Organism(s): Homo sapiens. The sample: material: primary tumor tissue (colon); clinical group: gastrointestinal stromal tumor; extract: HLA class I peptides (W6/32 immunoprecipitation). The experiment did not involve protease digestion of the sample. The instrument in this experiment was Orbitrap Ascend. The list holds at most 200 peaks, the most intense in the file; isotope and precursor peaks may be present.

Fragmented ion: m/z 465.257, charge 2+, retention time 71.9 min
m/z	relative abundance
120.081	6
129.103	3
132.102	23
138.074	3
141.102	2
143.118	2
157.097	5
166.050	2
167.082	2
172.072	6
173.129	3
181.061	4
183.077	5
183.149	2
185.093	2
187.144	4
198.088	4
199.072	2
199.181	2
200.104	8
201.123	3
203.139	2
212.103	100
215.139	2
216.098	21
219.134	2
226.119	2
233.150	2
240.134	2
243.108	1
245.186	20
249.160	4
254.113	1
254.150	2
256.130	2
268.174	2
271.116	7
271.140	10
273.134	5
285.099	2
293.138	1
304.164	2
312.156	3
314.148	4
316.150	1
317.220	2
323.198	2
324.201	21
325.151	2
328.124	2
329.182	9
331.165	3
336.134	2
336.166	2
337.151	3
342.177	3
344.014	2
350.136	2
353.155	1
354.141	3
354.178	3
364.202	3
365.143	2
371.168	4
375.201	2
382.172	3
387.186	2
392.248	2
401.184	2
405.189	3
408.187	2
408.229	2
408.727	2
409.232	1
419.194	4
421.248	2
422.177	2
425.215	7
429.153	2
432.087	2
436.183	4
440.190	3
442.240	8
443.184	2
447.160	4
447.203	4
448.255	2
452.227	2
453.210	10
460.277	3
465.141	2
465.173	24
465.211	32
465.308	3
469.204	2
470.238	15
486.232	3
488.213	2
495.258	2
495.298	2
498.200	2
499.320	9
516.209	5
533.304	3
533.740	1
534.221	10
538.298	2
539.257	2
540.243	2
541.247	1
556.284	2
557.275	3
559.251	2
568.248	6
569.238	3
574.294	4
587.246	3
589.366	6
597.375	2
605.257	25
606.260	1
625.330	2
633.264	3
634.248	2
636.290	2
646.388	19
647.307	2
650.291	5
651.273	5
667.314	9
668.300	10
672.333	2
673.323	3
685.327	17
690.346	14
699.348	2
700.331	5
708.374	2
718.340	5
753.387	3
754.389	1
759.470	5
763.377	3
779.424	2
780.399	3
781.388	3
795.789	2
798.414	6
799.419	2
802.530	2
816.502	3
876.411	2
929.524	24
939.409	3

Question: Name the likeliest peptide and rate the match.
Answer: AQNGVSQLI
Confidence: 98%
Could also be: nothing close

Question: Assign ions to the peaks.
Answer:
y1+: 132.102
b2-NH3+: 183.077
b2+: 200.104
y2+: 245.186
NGV internal: 271.140
b3+: 314.148
SQL internal: 329.182
b4-H2O+: 353.155
b4-NH3+: 354.141
b4+: 371.168
a5+: 442.240
b5-H2O+: 452.227
b5-NH3+: 453.210
y4+: 460.277
b5+: 470.238
b6-H2O+: 539.257
b6-NH3+: 540.243
b6-NH3+ M+1: 541.247
b6+: 557.275
b7-H2O+: 667.314
b7-NH3+: 668.300
b7+: 685.327
b8-H2O+: 780.399
b8-NH3+: 781.388
b8+: 798.414
b8+ M+1: 799.419

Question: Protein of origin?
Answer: ATP synthase F(0) complex subunit C3, mitochondrial (ATP5MC3, P48201), residues 48 to 56.

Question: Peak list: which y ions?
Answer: y1, y2 and y4.

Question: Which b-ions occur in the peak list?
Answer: b2, b3, b4, b5, b6, b7 and b8.

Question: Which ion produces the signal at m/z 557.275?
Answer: m/z 557.275 is identified as b6+, representing the first 6 residues (AQNGVS), charge 1+.